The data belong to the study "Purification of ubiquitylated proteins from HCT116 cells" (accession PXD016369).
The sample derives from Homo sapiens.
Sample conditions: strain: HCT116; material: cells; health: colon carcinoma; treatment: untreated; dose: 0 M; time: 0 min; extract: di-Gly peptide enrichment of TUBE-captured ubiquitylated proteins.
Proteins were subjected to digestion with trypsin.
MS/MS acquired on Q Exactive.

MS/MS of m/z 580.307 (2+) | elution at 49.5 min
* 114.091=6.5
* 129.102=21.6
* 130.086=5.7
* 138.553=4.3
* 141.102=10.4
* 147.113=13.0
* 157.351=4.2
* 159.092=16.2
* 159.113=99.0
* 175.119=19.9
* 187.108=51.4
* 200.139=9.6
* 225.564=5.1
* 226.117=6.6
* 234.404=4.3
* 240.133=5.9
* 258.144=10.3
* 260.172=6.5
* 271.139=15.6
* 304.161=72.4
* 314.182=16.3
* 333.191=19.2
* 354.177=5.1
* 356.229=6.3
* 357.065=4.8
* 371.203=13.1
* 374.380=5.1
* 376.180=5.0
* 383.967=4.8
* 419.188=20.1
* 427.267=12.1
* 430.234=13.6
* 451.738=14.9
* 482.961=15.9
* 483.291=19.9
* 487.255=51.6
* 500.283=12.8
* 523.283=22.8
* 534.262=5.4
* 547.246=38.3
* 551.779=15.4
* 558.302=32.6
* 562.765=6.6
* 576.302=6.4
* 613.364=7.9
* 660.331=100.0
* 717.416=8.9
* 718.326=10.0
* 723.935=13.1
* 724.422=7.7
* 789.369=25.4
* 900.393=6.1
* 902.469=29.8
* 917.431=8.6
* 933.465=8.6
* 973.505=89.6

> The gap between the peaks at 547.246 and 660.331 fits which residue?
The residue matching the gap of 113.085 is leucine or isoleucine (L/I), residue mass 113.084.

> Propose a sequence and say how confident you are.
SVAK[+114.0429]LQDER
Confidence in the match: confident, 99%

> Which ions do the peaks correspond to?
175.12 = y1, 304.16 = y2, 419.19 = y3, 547.25 = y4, 660.33 = y5, 902.47 = y6, 451.74 = y6^2, 973.51 = y7, 487.26 = y7^2, 187.11 = b2, 258.14 = b3, 500.28 = b4, 613.36 = b5, 240.13 = b3-H2O, 159.11 = a2, 314.18 = internal AK[+114.0429], 356.23 = internal K[+114.0429]L, 427.27 = internal AK[+114.0429]L

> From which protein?
Proteasome subunit alpha-type 8 (PSMA8, Q8TAA3), residues 51 to 59; number of other genes with the same peptide: 1.

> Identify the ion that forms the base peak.
m/z 660.331 is due to y5, that is, the last 5 residues (LQDER), charge 1+.